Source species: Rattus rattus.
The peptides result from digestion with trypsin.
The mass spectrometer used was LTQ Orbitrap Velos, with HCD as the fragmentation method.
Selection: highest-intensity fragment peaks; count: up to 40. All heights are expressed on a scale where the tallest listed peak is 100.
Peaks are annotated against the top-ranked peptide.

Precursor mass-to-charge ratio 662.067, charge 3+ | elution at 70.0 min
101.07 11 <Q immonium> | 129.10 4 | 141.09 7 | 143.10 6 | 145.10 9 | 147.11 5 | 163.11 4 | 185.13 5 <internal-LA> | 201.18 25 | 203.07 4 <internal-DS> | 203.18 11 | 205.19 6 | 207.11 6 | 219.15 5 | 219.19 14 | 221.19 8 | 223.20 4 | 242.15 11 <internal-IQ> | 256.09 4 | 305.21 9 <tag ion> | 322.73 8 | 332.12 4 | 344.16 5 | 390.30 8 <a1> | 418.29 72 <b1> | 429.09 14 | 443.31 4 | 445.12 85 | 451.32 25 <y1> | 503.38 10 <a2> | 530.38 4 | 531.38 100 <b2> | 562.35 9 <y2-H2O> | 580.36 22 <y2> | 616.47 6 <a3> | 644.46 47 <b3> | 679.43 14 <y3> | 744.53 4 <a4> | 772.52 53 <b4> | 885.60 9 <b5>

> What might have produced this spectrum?
[+304.2054]-LLIQLADSFVEK[+304.2054] (confident, 99%)

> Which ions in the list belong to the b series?
b1, b2, b3, b4 and b5.